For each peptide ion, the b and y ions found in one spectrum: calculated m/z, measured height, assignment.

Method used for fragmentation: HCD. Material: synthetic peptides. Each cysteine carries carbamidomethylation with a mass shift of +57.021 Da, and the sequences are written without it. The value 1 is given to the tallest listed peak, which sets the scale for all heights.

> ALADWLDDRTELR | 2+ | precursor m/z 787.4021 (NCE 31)
175.119(0.408) <y1+>
185.128(0.028) <b2+>
256.166(0.014) <b3+>
288.203(1.000) <y2+>
371.193(0.380) <b4+>
395.214(0.605) <y6++>
417.246(0.042) <y3+>
452.728(0.042) <y7++>
509.270(0.056) <y8++>
518.293(0.085) <y4+>
557.272(0.155) <b5+>
602.309(0.113) <y9++>
670.356(0.056) <b6+>
674.394(0.324) <y5+>
785.383(0.042) <b7+>
789.421(0.155) <y6+>
900.410(0.056) <b8+>
904.448(0.042) <y7+>
1017.532(0.028) <y8+>
1056.511(0.028) <b9+>
1157.559(0.014) <b10+>
1203.612(0.028) <y9+>
1286.601(0.465) <b11+>
1399.685(0.113) <b12+>

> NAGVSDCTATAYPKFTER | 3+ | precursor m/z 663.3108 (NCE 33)
175.119(0.200) <y1+>
186.087(0.780) <b2+>
243.109(0.420) <b3+>
304.162(0.020) <y2+>
342.177(0.070) <b4+>
389.216(0.080) <y6++>
405.209(0.080) <y3+>
429.209(0.010) <b5+>
470.748(0.020) <y7++>
506.267(0.020) <y8++>
552.278(0.100) <y4+>
556.790(0.070) <y9++>
592.309(0.070) <y10++>
642.833(0.110) <y11++>
680.373(0.050) <y5+>
722.848(0.230) <y12++>
777.425(1.000) <y6+>
780.362(0.100) <y13++>
823.878(0.510) <y14++>
873.412(0.070) <y15++>
901.923(0.180) <y16++>
940.489(0.410) <y7+>
1011.526(0.350) <y8+>
1112.573(0.430) <y9+>
1183.611(0.230) <y10+>
1284.658(0.160) <y11+>
1444.689(0.020) <y12+>

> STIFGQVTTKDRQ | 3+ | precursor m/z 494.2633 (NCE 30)
147.076(0.020) <y1+>
189.087(0.170) <b2+>
302.171(0.020) <b3+>
303.178(0.050) <y2+>
374.701(0.020) <y6++>
418.204(0.030) <y3+>
424.235(0.050) <y7++>
488.265(0.110) <y8++>
516.775(0.470) <y9++>
546.299(0.040) <y4+>
590.309(1.000) <y10++>
646.852(0.340) <y11++>
647.347(0.300) <y5+>
697.375(0.020) <y12++>
748.395(0.190) <y6+>
847.463(0.080) <y7+>
1032.543(0.040) <y9+>

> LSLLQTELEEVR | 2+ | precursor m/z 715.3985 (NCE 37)
175.119(0.260) <y1+>
201.123(0.350) <b2+>
274.187(0.370) <y2+>
314.207(0.200) <b3+>
403.230(0.170) <y3+>
427.292(0.030) <b4+>
532.273(0.180) <y4+>
645.357(0.370) <y5+>
774.399(0.310) <y6+>
875.447(1.000) <y7+>
1003.505(0.880) <y8+>
1116.589(0.520) <y9+>
1229.674(0.120) <y10+>
1316.706(0.100) <y11+>

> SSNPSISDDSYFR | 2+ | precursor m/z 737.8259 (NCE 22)
175.071(0.030) <b2+>
175.119(0.030) <y1+>
289.114(0.120) <b3+>
322.187(0.030) <y2+>
386.167(0.030) <b4+>
473.199(0.050) <b5+>
485.251(0.020) <y3+>
572.283(0.040) <y4+>
586.283(0.130) <b6+>
593.772(1.000) <y10++>
650.794(0.440) <y11++>
673.315(0.030) <b7+>
687.310(0.040) <y5+>
694.310(0.010) <y12++>
802.337(0.080) <y6+>
889.369(0.560) <y7+>
1002.453(0.110) <y8+>
1089.485(0.080) <y9+>
1186.537(0.470) <y10+>
1300.580(0.020) <y11+>

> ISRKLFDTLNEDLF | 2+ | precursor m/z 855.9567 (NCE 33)
166.086(0.130) <y1+>
201.123(0.110) <b2+>
279.170(0.090) <y2+>
357.224(0.040) <b3+>
430.753(0.020) <b7++>
481.277(0.050) <b8++>
485.319(0.070) <b4+>
537.819(0.110) <b9++>
594.840(0.140) <b10++>
598.404(0.110) <b5+>
659.362(0.150) <b11++>
716.875(1.000) <b12++>
745.472(0.120) <b6+>
773.417(0.120) <b13++>
860.499(0.280) <b7+>
961.547(0.100) <b8+>
1074.631(0.160) <b9+>
1188.674(0.090) <b10+>
1317.716(0.060) <b11+>
1432.743(0.190) <b12+>

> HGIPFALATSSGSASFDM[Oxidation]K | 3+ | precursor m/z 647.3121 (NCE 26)
147.113(0.110) <y1+>
195.088(0.030) <b2+>
294.148(0.180) <y2+>
308.172(0.170) <b3+>
312.169(0.120) <b6++>
368.711(0.560) <b7++>
404.229(0.510) <b8++>
409.175(0.100) <y3+>
454.753(0.260) <b9++>
473.203(0.040) <y9++>
516.719(0.030) <y10++>
552.293(0.170) <b5+>
556.244(0.110) <y4+>
567.243(0.030) <y11++>
623.330(1.000) <b6+>
643.276(0.310) <y5+>
714.313(0.190) <y6+>
736.414(0.690) <b7+>
801.345(0.220) <y7+>
807.451(0.510) <b8+>
858.366(0.610) <y8+>
897.412(0.030) <b18++>
908.499(0.120) <b9+>
945.398(0.450) <y9+>
1032.430(0.350) <y10+>
1133.478(0.210) <y11+>
1204.515(0.110) <y12+>

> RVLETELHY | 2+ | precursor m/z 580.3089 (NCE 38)
256.177(0.010) <b2+>
319.140(0.470) <y2+>
369.261(0.030) <b3+>
432.224(0.030) <y3+>
489.772(0.050) <b8++>
498.303(0.100) <b4+>
599.351(0.080) <b5+>
728.394(1.000) <b6+>
841.478(0.450) <b7+>

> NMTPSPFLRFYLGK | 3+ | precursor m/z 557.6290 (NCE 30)
147.113(0.100) <y1+>
204.134(0.150) <y2+>
246.091(0.310) <b2+>
317.218(0.060) <y3+>
347.138(0.120) <b3+>
570.832(0.600) <y9++>
614.348(0.280) <y10++>
662.874(1.000) <y11++>
713.398(0.540) <y12++>
783.451(0.010) <y6+>
896.535(0.020) <y7+>
1043.604(0.010) <y8+>
1140.656(0.190) <y9+>
1227.688(0.060) <y10+>

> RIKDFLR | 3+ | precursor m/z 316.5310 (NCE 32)
175.119(0.980) <y1+>
218.139(0.040) <y3++>
257.161(0.190) <b4++>
270.192(0.510) <b2+>
288.203(0.900) <y2+>
398.287(0.240) <b3+>
435.271(1.000) <y3+>
513.314(0.210) <b4+>
550.298(0.590) <y4+>
678.393(0.040) <y5+>

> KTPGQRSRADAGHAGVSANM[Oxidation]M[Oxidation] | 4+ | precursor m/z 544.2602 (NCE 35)
166.053(0.560) <y1+>
230.150(0.050) <b2+>
313.089(0.190) <y2+>
366.532(0.020) <b10+++>
427.132(0.040) <y3+>
454.904(0.290) <b13+++>
478.583(0.160) <b14+++>
497.591(0.390) <b15+++>
530.613(0.190) <b16+++>
549.294(0.090) <b10++>
559.624(0.250) <b17+++>
583.303(0.260) <b18+++>
585.201(0.020) <y5+>
613.323(0.090) <b12++>
621.317(1.000) <b19+++>
670.329(0.240) <b20+++>
681.853(0.270) <b13++>
717.371(0.040) <b14++>
745.882(0.090) <b15++>
795.416(0.090) <b16++>
838.932(0.020) <b17++>
874.451(0.080) <b18++>
931.472(0.100) <b19++>

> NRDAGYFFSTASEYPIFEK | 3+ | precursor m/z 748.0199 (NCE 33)
147.113(0.100) <y1+>
271.151(0.020) <b2+>
276.155(0.070) <y2+>
339.154(0.020) <b6++>
386.178(0.020) <b3+>
412.688(0.070) <b7++>
423.224(0.330) <y3+>
457.215(0.020) <b4+>
486.222(0.060) <b8++>
514.237(0.090) <b5+>
529.738(0.010) <b9++>
536.308(0.030) <y4+>
633.361(0.610) <y5+>
677.300(0.640) <b6+>
796.424(0.410) <y6+>
824.369(1.000) <b7+>
925.467(0.090) <y7+>
971.437(0.220) <b8+>
1012.499(0.360) <y8+>
1058.469(0.080) <b9+>
1083.536(0.180) <y9+>
1159.517(0.030) <b10+>
1184.583(0.070) <y10+>
1230.554(0.020) <b11+>
1271.615(0.070) <y11+>
1418.684(0.020) <y12+>
1446.628(0.030) <b13+>
1609.692(0.010) <b14+>